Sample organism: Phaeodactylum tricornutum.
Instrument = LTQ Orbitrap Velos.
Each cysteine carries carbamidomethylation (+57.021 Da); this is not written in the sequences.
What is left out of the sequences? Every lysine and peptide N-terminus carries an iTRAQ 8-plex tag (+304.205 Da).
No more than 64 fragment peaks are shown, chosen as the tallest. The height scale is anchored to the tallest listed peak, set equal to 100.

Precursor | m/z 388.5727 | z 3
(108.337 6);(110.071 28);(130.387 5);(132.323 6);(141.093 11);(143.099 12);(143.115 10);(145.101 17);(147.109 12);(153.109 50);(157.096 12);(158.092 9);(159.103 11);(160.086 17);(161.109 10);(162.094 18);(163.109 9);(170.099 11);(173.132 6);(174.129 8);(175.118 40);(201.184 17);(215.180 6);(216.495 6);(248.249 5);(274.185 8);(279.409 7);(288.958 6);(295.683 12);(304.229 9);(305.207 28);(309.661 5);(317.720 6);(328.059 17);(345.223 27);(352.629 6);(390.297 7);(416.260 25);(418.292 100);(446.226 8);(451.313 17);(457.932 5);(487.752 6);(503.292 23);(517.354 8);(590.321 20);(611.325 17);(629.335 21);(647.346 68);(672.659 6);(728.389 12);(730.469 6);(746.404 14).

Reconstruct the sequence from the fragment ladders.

Precursor m/z 388.5727, charge 3+, neutral mass 1162.696 Da.

The y-ion series, read from the C-terminus, with a start of 19.018 (water plus a proton):
y1 175.118: +156.100 = R
y2 274.185: +99.067 = V
y3 345.223: +71.038 = A
y4 416.260: +71.037 = A
y5 503.292: +87.032 = S
y6 590.321: +87.029 = S
y7 647.346: +57.025 = G
y8 746.404: +99.058 = V
End of the y ladder to MH+: 417.30 = L/I with the terminal +304.21

b ladder from the N-terminus, baseline proton = 1.007:
b1 418.292: +417.285 = L/I with the terminal +304.21
b2 517.354: +99.062 = V

Answer: the peptide is IVGSSAAVR, with calculated mass 1162.698 Da. The mass differences alone cannot distinguish L from I.

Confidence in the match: secure, 99%
Fragment ions:
175.118 y1
274.185 y2
345.223 y3
416.260 y4
503.292 y5
590.321 y6
647.346 y7
746.404 y8
418.292 b1
517.354 b2
158.092 y1-NH3
629.335 y7-H2O
728.389 y8-H2O
390.297 a1
157.096 internal-VG
305.207 cleaved tag